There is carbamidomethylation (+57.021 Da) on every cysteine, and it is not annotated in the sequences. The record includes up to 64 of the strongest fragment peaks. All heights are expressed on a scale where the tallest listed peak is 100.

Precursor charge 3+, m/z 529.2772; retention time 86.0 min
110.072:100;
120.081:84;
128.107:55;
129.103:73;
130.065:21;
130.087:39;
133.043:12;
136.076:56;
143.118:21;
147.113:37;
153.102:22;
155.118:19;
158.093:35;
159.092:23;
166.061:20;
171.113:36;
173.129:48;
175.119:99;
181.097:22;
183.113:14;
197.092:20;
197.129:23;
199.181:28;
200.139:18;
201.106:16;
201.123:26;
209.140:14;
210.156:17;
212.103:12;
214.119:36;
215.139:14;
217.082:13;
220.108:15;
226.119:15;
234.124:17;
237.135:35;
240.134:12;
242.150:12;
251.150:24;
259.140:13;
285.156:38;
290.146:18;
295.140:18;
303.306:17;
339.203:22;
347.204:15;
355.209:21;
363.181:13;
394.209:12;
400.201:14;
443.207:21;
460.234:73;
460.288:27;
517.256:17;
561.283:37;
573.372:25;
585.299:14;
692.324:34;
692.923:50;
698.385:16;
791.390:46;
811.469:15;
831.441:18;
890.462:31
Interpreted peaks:
* 175.119 = y1 +R
* 363.181 = y3 +MG
* 460.234 = y4 +P
* 561.283 = y5 +T
* 692.324 = y6 +M
* 791.390 = y7 +V
* 890.462 = y8 +V
* 214.119 = b2 +VN
* 285.156 = b3 +A
* 158.093 = y1-NH3
* 443.207 = y4-NH3
* 197.092 = b2-NH3
Best candidate: VNAVNPTVVMTPMGR, probability 99%
Modified residues: none; Error: -1.2 ppm; Share of listed intensity explained: 26%; Cleavages seen: 9 of 14; Order taken from the database: V1-N2, V4-T7, M13-G14

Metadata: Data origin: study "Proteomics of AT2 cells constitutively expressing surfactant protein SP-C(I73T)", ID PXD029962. The biological material was derived from Mus musculus. Proteomic comparison of isolated lung alveolar type 2 cells from postnatal day 21 mice. Mice carry the surfactant protein C I73T knock-in mutation, with or without AT2-specific Emc3 deletion, and are compared with controls. The aim is to see how Emc3 loss changes the proteome altered by the mutation. Sample conditions: strain: C57BL/6J; material: isolated lung alveolar type 2 cells; genotype: Sftpc I73T knock-in (I73T/CreERT). For digestion, trypsin was used. Measured on Q Exactive HF (HCD).